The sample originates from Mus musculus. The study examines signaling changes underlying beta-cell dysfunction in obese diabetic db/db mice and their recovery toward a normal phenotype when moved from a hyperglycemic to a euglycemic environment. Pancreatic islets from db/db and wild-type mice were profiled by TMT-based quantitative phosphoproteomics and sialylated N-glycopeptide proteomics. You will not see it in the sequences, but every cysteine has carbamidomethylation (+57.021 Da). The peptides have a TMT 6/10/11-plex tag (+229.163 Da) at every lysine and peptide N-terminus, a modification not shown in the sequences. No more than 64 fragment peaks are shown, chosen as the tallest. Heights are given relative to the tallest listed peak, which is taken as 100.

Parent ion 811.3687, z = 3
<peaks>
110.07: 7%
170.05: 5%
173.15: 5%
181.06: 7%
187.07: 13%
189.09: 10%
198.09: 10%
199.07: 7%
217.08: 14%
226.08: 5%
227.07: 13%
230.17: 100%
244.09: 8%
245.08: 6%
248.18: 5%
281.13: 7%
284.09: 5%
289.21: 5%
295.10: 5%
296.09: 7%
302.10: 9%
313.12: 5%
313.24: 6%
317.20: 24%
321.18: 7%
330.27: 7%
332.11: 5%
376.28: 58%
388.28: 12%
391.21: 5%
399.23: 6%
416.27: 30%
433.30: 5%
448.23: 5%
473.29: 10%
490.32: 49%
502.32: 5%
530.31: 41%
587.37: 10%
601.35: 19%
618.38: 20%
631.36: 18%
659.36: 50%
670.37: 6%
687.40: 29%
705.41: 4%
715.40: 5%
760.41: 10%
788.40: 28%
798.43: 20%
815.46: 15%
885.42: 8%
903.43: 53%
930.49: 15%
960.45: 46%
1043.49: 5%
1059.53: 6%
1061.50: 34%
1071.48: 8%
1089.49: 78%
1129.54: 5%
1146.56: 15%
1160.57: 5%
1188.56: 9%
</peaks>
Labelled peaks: no assignments
Candidate peptides: not identified
Measured neutral mass: 2431.084 Da